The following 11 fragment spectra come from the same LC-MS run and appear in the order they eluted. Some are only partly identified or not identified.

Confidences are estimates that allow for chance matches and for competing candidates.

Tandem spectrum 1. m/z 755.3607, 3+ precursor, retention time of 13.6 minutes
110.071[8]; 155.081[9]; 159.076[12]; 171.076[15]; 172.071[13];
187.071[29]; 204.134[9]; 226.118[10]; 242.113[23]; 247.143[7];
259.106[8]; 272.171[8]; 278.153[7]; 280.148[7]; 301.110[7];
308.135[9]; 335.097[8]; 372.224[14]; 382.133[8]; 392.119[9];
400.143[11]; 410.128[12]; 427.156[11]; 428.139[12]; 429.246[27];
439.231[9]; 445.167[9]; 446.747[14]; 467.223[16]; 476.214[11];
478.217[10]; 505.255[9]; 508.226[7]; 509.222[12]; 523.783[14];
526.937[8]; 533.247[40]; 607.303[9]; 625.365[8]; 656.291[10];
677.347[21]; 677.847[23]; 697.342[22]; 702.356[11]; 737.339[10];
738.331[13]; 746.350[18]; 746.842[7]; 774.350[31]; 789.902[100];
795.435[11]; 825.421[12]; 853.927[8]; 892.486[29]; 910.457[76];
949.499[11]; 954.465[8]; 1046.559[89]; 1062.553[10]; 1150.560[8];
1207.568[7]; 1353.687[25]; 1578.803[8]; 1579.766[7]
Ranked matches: no confident match

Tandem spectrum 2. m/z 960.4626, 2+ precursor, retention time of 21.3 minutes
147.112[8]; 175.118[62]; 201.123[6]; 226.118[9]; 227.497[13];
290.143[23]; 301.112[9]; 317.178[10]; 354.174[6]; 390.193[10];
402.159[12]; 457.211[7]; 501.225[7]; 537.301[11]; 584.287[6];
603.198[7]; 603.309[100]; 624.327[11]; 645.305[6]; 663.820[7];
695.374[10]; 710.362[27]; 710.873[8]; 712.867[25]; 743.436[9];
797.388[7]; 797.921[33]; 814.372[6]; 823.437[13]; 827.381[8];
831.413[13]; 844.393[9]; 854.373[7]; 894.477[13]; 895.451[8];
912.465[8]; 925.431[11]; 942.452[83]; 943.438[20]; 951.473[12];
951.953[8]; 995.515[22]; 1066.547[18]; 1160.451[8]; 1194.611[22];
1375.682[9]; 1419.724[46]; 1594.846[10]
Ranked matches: unassigned

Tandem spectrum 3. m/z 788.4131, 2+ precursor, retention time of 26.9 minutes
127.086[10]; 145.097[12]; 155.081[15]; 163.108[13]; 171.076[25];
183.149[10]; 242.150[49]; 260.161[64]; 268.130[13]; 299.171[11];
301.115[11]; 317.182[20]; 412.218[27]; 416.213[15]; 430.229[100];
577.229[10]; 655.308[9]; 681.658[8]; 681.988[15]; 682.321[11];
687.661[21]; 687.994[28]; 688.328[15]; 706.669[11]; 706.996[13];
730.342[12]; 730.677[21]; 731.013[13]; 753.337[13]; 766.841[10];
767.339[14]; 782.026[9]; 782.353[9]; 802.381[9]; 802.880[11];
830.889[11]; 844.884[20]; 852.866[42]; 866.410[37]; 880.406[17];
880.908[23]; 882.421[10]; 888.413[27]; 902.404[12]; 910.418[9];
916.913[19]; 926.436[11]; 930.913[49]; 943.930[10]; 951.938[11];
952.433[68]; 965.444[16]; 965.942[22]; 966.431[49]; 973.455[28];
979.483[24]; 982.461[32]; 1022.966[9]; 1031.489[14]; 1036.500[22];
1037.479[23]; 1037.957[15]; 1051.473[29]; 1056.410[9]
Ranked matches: no reliable match

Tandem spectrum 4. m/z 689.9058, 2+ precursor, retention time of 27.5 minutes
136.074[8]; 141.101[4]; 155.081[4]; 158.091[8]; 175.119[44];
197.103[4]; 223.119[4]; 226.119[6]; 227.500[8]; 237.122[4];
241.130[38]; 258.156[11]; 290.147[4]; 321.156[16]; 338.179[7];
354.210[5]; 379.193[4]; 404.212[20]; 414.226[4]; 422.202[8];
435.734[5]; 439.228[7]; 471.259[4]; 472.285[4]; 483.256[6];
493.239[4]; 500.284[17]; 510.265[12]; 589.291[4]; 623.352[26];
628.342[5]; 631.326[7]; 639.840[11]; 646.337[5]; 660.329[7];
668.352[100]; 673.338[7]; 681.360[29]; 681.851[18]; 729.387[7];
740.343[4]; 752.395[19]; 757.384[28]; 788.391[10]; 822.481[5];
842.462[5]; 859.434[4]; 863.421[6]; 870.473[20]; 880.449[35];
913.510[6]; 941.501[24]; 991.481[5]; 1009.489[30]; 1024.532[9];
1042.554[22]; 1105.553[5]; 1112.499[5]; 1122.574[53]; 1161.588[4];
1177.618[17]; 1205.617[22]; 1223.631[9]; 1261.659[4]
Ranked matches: no reliable match
Part of the spectrum fits: TRLEQEIATYR (2+), giving 175.119 y1; 258.156 b2; 439.228 y3; 500.284 b4; 510.265 y4; 623.352 y5; 628.342 b5; 752.395 y6; 757.384 b6; 870.473 b7; 880.449 y7; 941.501 b8; 1009.489 y8; 1042.554 b9; 1122.574 y9; 1205.617 b10

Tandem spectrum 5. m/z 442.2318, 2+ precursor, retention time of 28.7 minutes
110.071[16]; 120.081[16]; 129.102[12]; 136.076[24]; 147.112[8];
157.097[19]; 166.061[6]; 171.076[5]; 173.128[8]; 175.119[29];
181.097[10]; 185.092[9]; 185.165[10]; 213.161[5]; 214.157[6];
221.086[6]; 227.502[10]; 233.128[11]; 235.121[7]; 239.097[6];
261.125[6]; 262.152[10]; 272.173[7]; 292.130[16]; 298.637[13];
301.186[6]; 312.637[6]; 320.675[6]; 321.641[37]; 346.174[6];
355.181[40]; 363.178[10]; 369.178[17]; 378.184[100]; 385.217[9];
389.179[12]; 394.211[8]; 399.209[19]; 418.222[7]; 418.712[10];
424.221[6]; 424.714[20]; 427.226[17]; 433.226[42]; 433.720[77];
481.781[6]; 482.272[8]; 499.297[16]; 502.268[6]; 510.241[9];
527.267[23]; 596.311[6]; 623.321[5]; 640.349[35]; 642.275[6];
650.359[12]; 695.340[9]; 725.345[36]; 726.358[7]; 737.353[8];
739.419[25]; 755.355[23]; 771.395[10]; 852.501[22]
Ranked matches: no reliable match

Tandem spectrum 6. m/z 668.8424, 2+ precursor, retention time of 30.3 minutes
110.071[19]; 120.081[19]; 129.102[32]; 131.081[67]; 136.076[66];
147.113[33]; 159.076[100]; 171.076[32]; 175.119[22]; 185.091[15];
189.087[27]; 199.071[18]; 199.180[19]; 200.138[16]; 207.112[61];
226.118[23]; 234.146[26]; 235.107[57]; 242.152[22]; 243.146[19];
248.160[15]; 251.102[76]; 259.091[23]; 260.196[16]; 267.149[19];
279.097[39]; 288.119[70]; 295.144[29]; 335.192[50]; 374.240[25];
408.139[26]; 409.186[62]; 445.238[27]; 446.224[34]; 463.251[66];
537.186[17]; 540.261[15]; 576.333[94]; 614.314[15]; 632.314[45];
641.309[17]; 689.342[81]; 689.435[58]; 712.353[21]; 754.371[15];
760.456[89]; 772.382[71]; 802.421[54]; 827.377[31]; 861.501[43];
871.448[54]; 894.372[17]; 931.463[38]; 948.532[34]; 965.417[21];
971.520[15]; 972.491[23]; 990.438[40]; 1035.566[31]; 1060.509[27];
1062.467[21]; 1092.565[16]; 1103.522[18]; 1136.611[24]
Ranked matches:
- EGVAKM(+15.99)EQITSK (very weak, 20%)
- EGVAKM(+15.99)EIQTSK (very weak, 10%)
The peaks leave doubt about the order of one residue pair.
Labelled peaks, assuming the first:
110.071[19] (n/a); 120.081[19] (n/a); 129.102[32] (y1-H2O); 131.081[67] (n/a); 136.076[66] (n/a);
147.113[33] (y1); 159.076[100] (a2); 171.076[32] (n/a); 175.119[22] (n/a); 185.091[15] (n/a);
189.087[27] (n/a); 199.071[18] (n/a); 199.180[19] (n/a); 200.138[16] (n/a); 207.112[61] (n/a);
226.118[23] (n/a); 234.146[26] (y2); 235.107[57] (n/a); 242.152[22] (n/a); 243.146[19] (n/a);
248.160[15] (n/a); 251.102[76] (n/a); 259.091[23] (n/a); 260.196[16] (n/a); 267.149[19] (n/a);
279.097[39] (n/a); 288.119[70] (n/a); 295.144[29] (n/a); 335.192[50] (y3); 374.240[25] (n/a);
408.139[26] (n/a); 409.186[62] (n/a); 445.238[27] (n/a); 446.224[34] (n/a); 463.251[66] (n/a);
537.186[17] (n/a); 540.261[15] (n/a); 576.333[94] (y5); 614.314[15] (n/a); 632.314[45] (b6);
641.309[17] (n/a); 689.342[81] (n/a); 689.435[58] (n/a); 712.353[21] (n/a); 754.371[15] (n/a);
760.456[89] (n/a); 772.382[71] (n/a); 802.421[54] (n/a); 827.377[31] (n/a); 861.501[43] (n/a);
871.448[54] (n/a); 894.372[17] (n/a); 931.463[38] (n/a); 948.532[34] (n/a); 965.417[21] (n/a);
971.520[15] (n/a); 972.491[23] (n/a); 990.438[40] (n/a); 1035.566[31] (n/a); 1060.509[27] (n/a);
1062.467[21] (n/a); 1092.565[16] (n/a); 1103.522[18] (b10); 1136.611[24] (n/a)
Probable second peptide in the scan: DYEEIGPSIC(+57.02)R (2+), giving 175.119 y1; 279.097 b2; 408.139 b3; 537.186 b4; 689.342 y6; 802.421 y7; 931.463 y8; 1060.509 y9

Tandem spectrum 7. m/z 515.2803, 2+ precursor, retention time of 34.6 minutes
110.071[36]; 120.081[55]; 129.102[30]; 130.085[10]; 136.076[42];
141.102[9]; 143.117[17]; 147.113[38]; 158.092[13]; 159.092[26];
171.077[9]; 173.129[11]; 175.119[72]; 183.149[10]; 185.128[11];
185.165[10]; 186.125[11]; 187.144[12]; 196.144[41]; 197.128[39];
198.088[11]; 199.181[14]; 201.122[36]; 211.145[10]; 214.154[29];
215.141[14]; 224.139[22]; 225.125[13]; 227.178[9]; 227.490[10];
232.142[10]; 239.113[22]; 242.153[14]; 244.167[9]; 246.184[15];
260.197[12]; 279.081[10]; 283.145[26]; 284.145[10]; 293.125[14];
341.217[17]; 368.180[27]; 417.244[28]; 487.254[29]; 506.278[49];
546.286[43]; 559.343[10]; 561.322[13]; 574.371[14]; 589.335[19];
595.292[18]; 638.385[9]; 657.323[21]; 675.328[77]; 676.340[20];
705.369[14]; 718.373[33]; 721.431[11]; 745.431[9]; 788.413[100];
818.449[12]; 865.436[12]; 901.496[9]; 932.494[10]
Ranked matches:
- QLLEELER (strong, 95%)
Elemental formula: C44H76N12O16
Labelled peaks:
110.071[36] (n/a); 120.081[55] (n/a); 129.102[30] (n/a); 130.085[10] (n/a); 136.076[42] (n/a);
141.102[9] (n/a); 143.117[17] (n/a); 147.113[38] (n/a); 158.092[13] (y1-NH3); 159.092[26] (n/a);
171.077[9] (n/a); 173.129[11] (n/a); 175.119[72] (y1); 183.149[10] (n/a); 185.128[11] (n/a);
185.165[10] (n/a); 186.125[11] (n/a); 187.144[12] (n/a); 196.144[41] (n/a); 197.128[39] (n/a);
198.088[11] (n/a); 199.181[14] (n/a); 201.122[36] (n/a); 211.145[10] (n/a); 214.154[29] (a2);
215.141[14] (n/a); 224.139[22] (b2-H2O); 225.125[13] (b2-NH3); 227.178[9] (n/a); 227.490[10] (n/a);
232.142[10] (n/a); 239.113[22] (n/a); 242.153[14] (b2); 244.167[9] (n/a); 246.184[15] (n/a);
260.197[12] (n/a); 279.081[10] (n/a); 283.145[26] (n/a); 284.145[10] (n/a); 293.125[14] (n/a);
341.217[17] (n/a); 368.180[27] (n/a); 417.244[28] (y3); 487.254[29] (n/a); 506.278[49] (prec-H2O 2+);
546.286[43] (y4); 559.343[10] (n/a); 561.322[13] (n/a); 574.371[14] (n/a); 589.335[19] (n/a);
595.292[18] (n/a); 638.385[9] (n/a); 657.323[21] (y5-H2O); 675.328[77] (y5); 676.340[20] (n/a);
705.369[14] (n/a); 718.373[33] (n/a); 721.431[11] (n/a); 745.431[9] (n/a); 788.413[100] (y6);
818.449[12] (n/a); 865.436[12] (n/a); 901.496[9] (y7); 932.494[10] (n/a)

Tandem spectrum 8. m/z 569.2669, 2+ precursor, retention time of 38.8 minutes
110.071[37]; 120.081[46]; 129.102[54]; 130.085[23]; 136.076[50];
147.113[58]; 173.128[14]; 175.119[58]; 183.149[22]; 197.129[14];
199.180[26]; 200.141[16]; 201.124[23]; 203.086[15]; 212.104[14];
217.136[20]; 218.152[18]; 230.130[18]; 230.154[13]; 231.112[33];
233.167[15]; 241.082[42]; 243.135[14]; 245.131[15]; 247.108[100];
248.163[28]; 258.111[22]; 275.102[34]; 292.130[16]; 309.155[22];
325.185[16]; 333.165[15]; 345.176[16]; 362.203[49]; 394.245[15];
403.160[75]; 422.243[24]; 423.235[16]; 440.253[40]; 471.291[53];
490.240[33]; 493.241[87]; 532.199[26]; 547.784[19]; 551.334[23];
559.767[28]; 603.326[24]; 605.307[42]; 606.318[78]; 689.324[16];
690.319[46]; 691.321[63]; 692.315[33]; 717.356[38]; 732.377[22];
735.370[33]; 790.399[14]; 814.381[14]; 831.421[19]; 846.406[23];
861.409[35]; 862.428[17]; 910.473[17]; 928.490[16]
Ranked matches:
- MAEAEAM(+15.99)QLK (weak, 45%)
Labelled peaks:
110.071[37] (n/a); 120.081[46] (n/a); 129.102[54] (y1-H2O); 130.085[23] (y1-NH3); 136.076[50] (n/a);
147.113[58] (y1); 173.128[14] (n/a); 175.119[58] (n/a); 183.149[22] (n/a); 197.129[14] (n/a);
199.180[26] (n/a); 200.141[16] (n/a); 201.124[23] (n/a); 203.086[15] (b2); 212.104[14] (n/a);
217.136[20] (n/a); 218.152[18] (n/a); 230.130[18] (n/a); 230.154[13] (n/a); 231.112[33] (n/a);
233.167[15] (n/a); 241.082[42] (n/a); 243.135[14] (n/a); 245.131[15] (n/a); 247.108[100] (n/a);
248.163[28] (n/a); 258.111[22] (n/a); 275.102[34] (n/a); 292.130[16] (n/a); 309.155[22] (n/a);
325.185[16] (n/a); 333.165[15] (n/a); 345.176[16] (n/a); 362.203[49] (n/a); 394.245[15] (n/a);
403.160[75] (b4); 422.243[24] (n/a); 423.235[16] (n/a); 440.253[40] (n/a); 471.291[53] (y4-CH4SO);
490.240[33] (n/a); 493.241[87] (n/a); 532.199[26] (b5); 547.784[19] (n/a); 551.334[23] (n/a);
559.767[28] (n/a); 603.326[24] (n/a); 605.307[42] (n/a); 606.318[78] (y5); 689.324[16] (n/a);
690.319[46] (n/a); 691.321[63] (n/a); 692.315[33] (n/a); 717.356[38] (y6-H2O); 732.377[22] (n/a);
735.370[33] (y6); 790.399[14] (n/a); 814.381[14] (n/a); 831.421[19] (n/a); 846.406[23] (n/a);
861.409[35] (n/a); 862.428[17] (n/a); 910.473[17] (n/a); 928.490[16] (n/a)

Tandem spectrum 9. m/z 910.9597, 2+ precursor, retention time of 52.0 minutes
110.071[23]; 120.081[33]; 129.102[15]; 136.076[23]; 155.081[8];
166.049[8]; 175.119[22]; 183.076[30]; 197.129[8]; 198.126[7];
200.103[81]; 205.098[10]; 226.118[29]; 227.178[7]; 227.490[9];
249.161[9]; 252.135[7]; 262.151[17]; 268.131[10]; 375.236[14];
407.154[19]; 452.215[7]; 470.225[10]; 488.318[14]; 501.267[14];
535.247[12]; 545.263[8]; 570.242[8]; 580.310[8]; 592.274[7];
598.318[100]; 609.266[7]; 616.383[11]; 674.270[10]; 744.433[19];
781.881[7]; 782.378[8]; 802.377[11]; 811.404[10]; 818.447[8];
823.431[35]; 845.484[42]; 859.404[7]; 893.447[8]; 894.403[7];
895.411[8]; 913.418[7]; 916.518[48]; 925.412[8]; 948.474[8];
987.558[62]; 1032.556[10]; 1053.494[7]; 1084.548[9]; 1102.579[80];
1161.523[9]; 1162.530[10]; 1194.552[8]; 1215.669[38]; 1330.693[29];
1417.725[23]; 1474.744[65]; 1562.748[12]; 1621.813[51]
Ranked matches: unidentified

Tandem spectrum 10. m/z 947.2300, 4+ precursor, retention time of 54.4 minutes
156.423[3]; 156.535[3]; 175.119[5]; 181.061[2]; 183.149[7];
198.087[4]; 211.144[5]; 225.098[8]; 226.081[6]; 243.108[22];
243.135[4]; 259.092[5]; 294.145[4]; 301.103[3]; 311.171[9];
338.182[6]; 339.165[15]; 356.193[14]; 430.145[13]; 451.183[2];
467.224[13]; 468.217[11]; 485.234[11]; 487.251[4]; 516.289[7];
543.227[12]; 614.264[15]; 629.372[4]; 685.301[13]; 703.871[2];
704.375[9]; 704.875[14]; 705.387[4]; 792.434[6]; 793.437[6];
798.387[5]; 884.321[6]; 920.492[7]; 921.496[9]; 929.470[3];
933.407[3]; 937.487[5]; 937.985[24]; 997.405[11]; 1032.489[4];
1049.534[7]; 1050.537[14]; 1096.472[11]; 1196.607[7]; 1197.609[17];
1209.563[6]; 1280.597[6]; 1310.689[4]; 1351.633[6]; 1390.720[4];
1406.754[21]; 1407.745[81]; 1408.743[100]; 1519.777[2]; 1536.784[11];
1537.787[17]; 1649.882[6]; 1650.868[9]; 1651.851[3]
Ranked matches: no confident match
Part of the spectrum fits: QNLEPLFEQYINNLR (2+), giving 175.119 y1; 243.108 b2; 356.193 b3; 485.234 b4; 516.289 y4; 629.372 y5; 792.434 y6; 920.492 y7; 1049.534 y8; 1196.607 y9

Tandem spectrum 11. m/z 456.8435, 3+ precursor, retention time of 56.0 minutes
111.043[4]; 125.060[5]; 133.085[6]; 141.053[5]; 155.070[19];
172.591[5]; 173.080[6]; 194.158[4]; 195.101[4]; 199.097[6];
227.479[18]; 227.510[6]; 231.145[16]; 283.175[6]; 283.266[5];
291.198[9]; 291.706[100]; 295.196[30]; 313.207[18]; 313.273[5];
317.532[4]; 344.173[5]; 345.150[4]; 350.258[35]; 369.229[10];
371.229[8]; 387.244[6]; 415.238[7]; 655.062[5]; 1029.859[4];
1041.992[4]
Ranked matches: not identified

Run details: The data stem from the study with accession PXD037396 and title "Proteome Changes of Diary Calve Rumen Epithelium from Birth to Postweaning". Origin (species): Bos taurus. Sample conditions: strain: Holstein; material: rumen epithelium. Peptides were produced with trypsin as the protease. The mass spectrometer used was Q Exactive HF, with HCD as the fragmentation method.